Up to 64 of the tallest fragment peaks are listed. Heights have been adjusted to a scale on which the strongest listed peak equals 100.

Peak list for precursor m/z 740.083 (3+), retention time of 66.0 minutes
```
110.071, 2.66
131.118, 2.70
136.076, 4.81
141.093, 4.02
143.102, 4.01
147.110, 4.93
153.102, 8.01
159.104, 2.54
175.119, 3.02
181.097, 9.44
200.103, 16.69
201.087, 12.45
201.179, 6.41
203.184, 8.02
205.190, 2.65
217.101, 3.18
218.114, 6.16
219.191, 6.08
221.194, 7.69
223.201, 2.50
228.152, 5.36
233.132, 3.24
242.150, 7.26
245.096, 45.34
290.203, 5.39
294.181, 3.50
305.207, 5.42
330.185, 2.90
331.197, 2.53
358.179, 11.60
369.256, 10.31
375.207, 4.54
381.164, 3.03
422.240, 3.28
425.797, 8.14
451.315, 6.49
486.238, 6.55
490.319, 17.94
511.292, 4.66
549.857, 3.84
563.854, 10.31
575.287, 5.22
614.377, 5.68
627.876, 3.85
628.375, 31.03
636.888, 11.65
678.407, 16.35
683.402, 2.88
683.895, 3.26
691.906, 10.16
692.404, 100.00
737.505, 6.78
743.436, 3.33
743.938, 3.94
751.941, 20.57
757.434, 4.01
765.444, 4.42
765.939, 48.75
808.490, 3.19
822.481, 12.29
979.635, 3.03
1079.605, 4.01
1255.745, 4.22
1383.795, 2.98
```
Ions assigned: 218.114 -> y2, 331.197 -> y3, 575.287 -> y5, 737.505 -> b1, 369.256 -> b1^2, 425.797 -> b2^2, 979.635 -> b3, 490.319 -> b3^2, 563.854 -> b4^2, 1255.745 -> b5, 628.375 -> b5^2, 1383.795 -> b6, 692.404 -> b6^2, 765.939 -> b7^2, 822.481 -> b8^2, 200.103 -> y2-18, 201.087 -> y2-17, 683.402 -> b6-18^2, 683.895 -> b6-17^2, 757.434 -> b7-17^2, 217.101 -> int(PM[Oxidation]-28), 242.150 -> int(LQ), 245.096 -> int(PM[Oxidation]), 358.179 -> int(LPM[Oxidation]), 486.238 -> int(PM[Oxidation]LQ)
Candidate sequences: {"[iTRAQ8plex]-K[iTRAQ8plex]IEFEQFLPM[Oxidation]LQA": 0.60, "[iTRAQ8plex]-K[iTRAQ8plex]IEFEQFLP[Oxidation]MLQA": 0.40}
Observed mass: 2217.227 Da

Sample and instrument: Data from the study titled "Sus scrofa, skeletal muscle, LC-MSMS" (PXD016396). Sample species: Sus scrofa domesticus. Sample conditions: run type: fraction series; strain: Duroc x Landrace x Large White crossbred; material: longissimus dorsi skeletal muscle; multiplexed diets: control (1.31% lysine), lysine deficiency (0.83% lysine), lysine rescue, pooled reference; fraction: 8. Protein cleavage by trypsin. Precursors were fragmented using HCD; instrument: Orbitrap Fusion.